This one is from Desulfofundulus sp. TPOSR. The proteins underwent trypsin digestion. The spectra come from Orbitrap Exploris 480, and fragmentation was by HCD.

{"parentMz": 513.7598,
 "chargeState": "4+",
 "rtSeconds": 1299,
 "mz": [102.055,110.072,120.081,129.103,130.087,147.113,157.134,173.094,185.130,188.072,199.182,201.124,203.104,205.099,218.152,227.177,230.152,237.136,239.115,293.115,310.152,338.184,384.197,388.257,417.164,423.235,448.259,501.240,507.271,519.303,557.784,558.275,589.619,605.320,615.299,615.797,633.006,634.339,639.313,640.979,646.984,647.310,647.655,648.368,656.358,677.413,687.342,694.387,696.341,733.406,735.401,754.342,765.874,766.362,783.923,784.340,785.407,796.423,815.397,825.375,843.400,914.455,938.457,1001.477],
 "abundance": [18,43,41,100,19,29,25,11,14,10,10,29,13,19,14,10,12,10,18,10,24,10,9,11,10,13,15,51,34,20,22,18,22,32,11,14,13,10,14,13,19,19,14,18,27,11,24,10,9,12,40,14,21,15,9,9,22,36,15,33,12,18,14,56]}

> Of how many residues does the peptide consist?
19 residues in total.

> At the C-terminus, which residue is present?
Lysine [K].

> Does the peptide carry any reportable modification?
Negative.

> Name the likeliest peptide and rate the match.
IATHVTEADISEEHMGLAK, firm

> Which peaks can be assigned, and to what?
  129.103 y1-H2O
  1001.477 y9
  501.240 y9++
  110.072 Imm-H
  147.113 y1
  201.124 y2-NH3
  656.358 y6
  157.134 a2
  310.152 int(ATH)
  785.407 y7
  589.619 y16+++
  557.784 y10++
  765.874 y14++
  519.303 y5
  130.087 y1-NH3
  646.984 y18+++
  914.455 y8
  102.055 Imm-E
  239.115 int(TH)
  815.397 y15++
  615.797 y11++ 13C
  185.130 b2
  218.152 y2
  938.457 b9
  423.235 b4
  388.257 y4
  615.299 y11++
  173.094 int(AT)
  417.164 int(TEAD)
  237.136 int(HV)
  338.184 int(THV)
  384.197 y7-H2O++